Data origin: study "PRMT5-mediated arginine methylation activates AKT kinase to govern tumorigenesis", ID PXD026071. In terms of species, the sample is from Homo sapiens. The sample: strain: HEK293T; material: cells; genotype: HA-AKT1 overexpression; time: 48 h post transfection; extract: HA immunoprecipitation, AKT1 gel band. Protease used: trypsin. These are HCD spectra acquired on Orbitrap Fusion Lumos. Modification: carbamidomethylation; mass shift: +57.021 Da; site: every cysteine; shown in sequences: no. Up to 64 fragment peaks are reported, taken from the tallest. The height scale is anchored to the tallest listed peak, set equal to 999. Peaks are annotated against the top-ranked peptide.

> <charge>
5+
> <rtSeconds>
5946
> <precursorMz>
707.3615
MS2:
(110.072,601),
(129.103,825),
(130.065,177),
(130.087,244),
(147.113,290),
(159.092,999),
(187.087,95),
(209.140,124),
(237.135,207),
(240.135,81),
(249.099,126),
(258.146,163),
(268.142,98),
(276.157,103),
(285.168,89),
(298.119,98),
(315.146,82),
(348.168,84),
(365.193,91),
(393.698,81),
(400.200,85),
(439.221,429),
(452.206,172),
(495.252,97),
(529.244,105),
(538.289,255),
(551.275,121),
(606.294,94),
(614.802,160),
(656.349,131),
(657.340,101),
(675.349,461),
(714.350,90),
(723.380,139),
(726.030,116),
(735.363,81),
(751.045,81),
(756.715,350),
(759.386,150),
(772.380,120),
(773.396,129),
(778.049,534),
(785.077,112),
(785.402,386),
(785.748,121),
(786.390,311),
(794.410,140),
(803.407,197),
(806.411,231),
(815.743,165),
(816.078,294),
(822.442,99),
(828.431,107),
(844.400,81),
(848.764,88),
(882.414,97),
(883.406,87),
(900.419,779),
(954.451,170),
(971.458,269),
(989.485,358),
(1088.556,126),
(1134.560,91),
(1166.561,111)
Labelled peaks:
- y1 +K, 147.113
- y2 +E, 276.157
- y3 +Y, 439.221
- y4 +V, 538.289
- y5 +H, 675.349
- y6 +Q, 803.407
- y7 +W, 989.485
- y7²⁺, 495.252
- y8 +V, 1088.556
- b2 +QR, 285.168
- b7, 656.349
- b9 +ED, 900.419
- b10 +A, 971.458
- b12²⁺ +KE, 614.802
- b19³⁺, 735.363
- b21²⁺ +AG, 1166.561
- b21³⁺, 778.049
- b22³⁺ +I, 815.743
- b23³⁺ +V, 848.764
- y1-H2O, 129.103
- y1-NH3, 130.087
- y2-H2O, 258.146
- y5-H2O, 657.340
- y6-NH3²⁺, 393.698
- b2-NH3, 268.142
- b9-H2O, 882.414
- b12-NH3²⁺, 606.294
- int(HV-CO), 209.140
- int(HV), 237.135
- int(WQ), 315.146
- int(QHV), 365.193
- int(HVY), 400.200
- int(WQH), 452.206
- int(HVYE), 529.244
- int(VWQH), 551.275
- imm. H, 110.072
- imm. W, 159.092
- b22³⁺+i, 816.078
Shortlist:
* QRLGGGSEDAKEIM[+15.9949]QHRFFAGIVWQHVYEK: 98%
Calculated monoisotopic mass: 3531.7470 Da
Precursor error: +6.8 ppm
Matched intensity: 71%
Backbone bonds with an ion: 15 of 29
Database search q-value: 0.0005
Species: Homo sapiens
Measured neutral mass: 3531.771 Da